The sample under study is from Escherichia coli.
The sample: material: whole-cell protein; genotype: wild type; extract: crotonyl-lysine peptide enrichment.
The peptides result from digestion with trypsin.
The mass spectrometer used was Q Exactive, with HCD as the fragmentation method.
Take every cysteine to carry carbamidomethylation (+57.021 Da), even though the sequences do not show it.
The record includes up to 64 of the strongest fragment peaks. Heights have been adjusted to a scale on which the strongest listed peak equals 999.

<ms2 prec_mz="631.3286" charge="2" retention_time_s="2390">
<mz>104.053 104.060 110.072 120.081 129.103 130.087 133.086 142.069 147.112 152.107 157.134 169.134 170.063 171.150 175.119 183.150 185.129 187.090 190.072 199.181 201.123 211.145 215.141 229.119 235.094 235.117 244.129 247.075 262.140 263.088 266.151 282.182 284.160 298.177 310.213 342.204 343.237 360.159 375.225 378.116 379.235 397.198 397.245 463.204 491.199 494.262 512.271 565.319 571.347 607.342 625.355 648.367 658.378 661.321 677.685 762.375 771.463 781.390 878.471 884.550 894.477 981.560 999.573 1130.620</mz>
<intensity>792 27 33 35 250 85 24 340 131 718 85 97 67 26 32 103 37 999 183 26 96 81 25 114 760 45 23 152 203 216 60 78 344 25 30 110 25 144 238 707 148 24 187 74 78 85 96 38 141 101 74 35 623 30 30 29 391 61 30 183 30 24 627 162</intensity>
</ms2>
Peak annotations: 147.112 (y1 +K) | 262.140 (y2 +D) | 375.225 (y3 +I) | 571.347 (y4 +K(cr)) | 658.378 (y5 +S) | 771.463 (y6 +I) | 884.550 (y7 +L) | 999.573 (y8 +D) | 1130.620 (y9 +M) | 263.088 (b2 +MM) | 378.116 (b3 +D) | 491.199 (b4 +L) | 129.103 (y1-H2O) | 130.087 (y1-NH3) | 244.129 (y2-H2O) | 981.560 (y8-H2O) | 235.094 (a2) | 463.204 (a4) | 201.123 (IS internal) | 229.119 (DL internal) | 247.075 (MD internal) | 266.151 (SK(cr)-H2O internal) | 284.160 (SK(cr) internal) | 310.213 (K(cr)I internal) | 342.204 (DLI internal) | 360.159 (MDL internal) | 379.235 (ISK(cr)-H2O internal) | 397.245 (ISK(cr) internal) | 512.271 (SK(cr)ID internal) | 104.053 (imm. M)
Call: MMDLISK(cr)IDK - 0.99
Elemental formula: C55H96N12O17S2 | Mass error: -2.5 ppm | Intensity explained: 66% | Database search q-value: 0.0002 | Protein match: PTS system mannose-specific EIIAB component (manX, P69799) | Taxon: Escherichia coli | Order not shown by the fragments: none